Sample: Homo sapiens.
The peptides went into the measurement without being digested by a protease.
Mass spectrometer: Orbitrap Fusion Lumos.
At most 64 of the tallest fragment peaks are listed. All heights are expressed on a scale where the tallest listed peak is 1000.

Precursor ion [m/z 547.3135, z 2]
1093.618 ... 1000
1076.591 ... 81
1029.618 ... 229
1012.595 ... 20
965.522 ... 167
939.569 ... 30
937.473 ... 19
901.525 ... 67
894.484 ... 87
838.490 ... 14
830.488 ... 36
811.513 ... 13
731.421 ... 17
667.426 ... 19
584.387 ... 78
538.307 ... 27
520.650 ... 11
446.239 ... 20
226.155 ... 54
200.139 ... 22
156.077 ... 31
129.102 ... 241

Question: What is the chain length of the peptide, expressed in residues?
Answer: Number of residues: 9.

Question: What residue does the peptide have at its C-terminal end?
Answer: Residue: lysine (K).

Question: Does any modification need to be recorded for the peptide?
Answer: Yes. Reportable: oxidation on M4.

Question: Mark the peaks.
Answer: {"129.102": "y1-H2O", "200.139": "b2", "446.239": "b4-CH4SO", "538.307": "prec-H2O++", "584.387": "y5", "667.426": "y6-CH4SO", "731.421": "y6", "830.488": "y7-CH4SO", "894.484": "y7", "901.525": "y8-CH4SO", "965.522": "y8", "1093.618": "prec"}

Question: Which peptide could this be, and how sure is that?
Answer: KAYM(+15.99)PLRAK
Assignment confidence: 99%

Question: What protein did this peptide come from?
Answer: PHD finger protein 19 (PHF19, Q5T6S3), residues 480 to 488.

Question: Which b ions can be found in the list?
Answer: b2.

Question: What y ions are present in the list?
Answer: y5, y6, y7 and y8.